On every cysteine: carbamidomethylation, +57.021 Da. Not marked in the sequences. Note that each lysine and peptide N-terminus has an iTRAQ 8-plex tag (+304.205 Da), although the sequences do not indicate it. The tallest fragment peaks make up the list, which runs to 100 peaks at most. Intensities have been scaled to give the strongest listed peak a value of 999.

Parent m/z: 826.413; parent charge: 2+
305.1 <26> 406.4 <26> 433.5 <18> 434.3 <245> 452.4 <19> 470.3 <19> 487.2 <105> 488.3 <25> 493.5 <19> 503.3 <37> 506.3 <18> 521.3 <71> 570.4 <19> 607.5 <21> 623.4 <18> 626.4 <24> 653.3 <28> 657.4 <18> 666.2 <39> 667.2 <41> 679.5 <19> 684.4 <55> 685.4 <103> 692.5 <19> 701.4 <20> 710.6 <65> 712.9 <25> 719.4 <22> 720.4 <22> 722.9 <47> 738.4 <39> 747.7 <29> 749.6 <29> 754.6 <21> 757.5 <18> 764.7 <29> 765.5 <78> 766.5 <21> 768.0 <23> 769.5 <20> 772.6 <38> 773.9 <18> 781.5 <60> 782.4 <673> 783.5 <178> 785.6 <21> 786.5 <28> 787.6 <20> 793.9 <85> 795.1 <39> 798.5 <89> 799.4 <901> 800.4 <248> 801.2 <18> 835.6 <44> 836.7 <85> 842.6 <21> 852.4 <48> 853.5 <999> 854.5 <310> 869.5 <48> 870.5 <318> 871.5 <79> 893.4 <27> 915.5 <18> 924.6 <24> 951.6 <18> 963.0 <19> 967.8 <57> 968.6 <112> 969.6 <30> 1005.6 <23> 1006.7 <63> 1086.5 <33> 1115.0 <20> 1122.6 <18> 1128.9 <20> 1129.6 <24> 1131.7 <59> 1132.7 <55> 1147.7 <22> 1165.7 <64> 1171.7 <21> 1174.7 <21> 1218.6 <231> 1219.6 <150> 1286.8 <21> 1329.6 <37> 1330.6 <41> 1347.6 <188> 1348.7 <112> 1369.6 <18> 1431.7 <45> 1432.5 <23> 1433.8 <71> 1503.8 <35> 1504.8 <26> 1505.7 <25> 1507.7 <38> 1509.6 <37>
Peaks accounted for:
487.2	y_5
685.4	y_7 +PT
782.4	y_8 +P
853.5	y_9 +A
968.6	y_10 +D
1131.7	y_11 +Y
1218.6	y_12 +S
434.3	b_1 +E
521.3	b_2 +S
684.4	b_3 +Y
799.4	b_4 +D
870.5	b_5 +A
1165.7	b_8 +PPT
570.4	y_6-18
765.5	y_8-17
835.6	y_9-18
503.3	b_2-18
781.5	b_4-18
852.4	b_5-18
1147.7	b_8-18
406.4	a_1
842.6	a_5
488.3	y_5 13C
766.5	y_8-17 13C
783.5	y_8 13C
800.4	b_4 13C
854.5	y_9 13C
871.5	b_5 13C
969.6	y_10 13C
1219.6	y_12 13C
Putative peptide: ESYDAPPTPSGAR [confident, 99%]
Chemical formula: C64[13C]7H110N19[15N]O25
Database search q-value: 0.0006
Precursor neutral mass: 1650.811 Da

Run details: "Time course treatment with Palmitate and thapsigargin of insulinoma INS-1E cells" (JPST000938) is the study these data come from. Organism(s): Rattus rattus. Proteolysis was carried out with trypsin. Spectra from LTQ Orbitrap Velos, fragmentation method CID. Fragment tolerance: 0.5 m/z.